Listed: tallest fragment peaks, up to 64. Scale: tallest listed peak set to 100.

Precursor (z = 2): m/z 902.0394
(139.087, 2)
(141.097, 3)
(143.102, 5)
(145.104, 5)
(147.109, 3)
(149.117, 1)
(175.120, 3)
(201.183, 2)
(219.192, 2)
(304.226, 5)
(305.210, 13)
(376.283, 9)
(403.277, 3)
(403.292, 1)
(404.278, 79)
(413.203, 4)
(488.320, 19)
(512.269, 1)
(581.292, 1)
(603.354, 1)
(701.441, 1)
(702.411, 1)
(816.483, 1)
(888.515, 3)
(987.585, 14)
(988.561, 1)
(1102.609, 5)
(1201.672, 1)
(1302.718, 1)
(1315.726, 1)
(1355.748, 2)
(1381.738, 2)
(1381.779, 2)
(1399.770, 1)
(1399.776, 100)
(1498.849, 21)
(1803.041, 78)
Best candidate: (itraq8)-VPTVDVSVVDLTVR
Confidence: 99%
Other candidates: none found
Modifications: an iTRAQ 8-plex tag on the N-terminus | Formula: C73[13C]7H139N20[15N]O25 | Explained intensity: 85% | Cleavages seen: 10 of 13 | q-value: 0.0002 | Neutral mass: 1802.064 Da
Matched peaks:
* 175.120 = y1
* 488.320 = y4
* 603.354 = y5
* 702.411 = y6
* 888.515 = y8
* 987.585 = y9
* 1102.609 = y10
* 1201.672 = y11
* 1302.718 = y12
* 1399.776 = y13
* 404.278 = b1
* 701.441 = b4
* 816.483 = b5
* 1315.726 = b10
* 1381.779 = y13-H2O
* 376.283 = a1
* 1803.041 = precursor
* 413.203 = int. PTVD
* 512.269 = int. PTVDV
* 305.210 = cleaved tag

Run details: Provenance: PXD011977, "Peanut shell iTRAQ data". organism=Arachis hypogaea. Recorded for this sample: run type: fraction series; material: shell; extract: high-pH reversed-phase peptide fraction; itraq channels: mixed treatment conditions. The digest was prepared with trypsin. The instrument in this experiment was TripleTOF 5600.